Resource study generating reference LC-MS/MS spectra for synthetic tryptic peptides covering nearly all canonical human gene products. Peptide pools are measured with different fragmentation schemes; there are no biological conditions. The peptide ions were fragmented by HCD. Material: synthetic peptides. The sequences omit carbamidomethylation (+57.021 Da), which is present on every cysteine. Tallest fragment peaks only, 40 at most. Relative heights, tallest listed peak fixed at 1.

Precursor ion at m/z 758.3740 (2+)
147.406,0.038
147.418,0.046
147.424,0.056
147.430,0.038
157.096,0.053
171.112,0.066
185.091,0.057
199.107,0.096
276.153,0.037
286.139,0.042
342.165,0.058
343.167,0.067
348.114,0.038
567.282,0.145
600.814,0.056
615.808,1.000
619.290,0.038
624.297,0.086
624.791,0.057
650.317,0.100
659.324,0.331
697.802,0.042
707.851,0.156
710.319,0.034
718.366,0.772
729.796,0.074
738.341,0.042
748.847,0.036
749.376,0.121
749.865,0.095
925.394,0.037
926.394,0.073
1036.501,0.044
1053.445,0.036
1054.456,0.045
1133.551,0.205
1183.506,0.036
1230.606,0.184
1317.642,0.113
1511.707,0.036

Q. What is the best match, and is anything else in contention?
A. TPSPPGQLNGYQEK
Estimated confidence: confident, 99%

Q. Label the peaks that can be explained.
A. 157.096 [internal-PS-CO]; 171.112 [a2]; 185.091 [internal-PS]; 199.107 [b2]; 276.153 [y2]; 286.139 [b3]; 567.282 [y4]; 615.808 [y11(2+)]; 624.297 [y5]; 650.317 [y12-H2O(2+)]; 659.324 [y12(2+)]; 707.851 [y13(2+)]; 738.341 [y6]; 749.376 [precursor-H2O(2+)]; 749.865 [precursor-NH3(2+)]; 1036.501 [y9]; 1133.551 [y10]; 1230.606 [y11]; 1317.642 [y12]

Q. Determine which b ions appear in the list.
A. b2 and b3.

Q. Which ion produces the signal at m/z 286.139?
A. m/z 286.139 is labelled b3, which refers to the first 3 residues (TPS), charge 1+.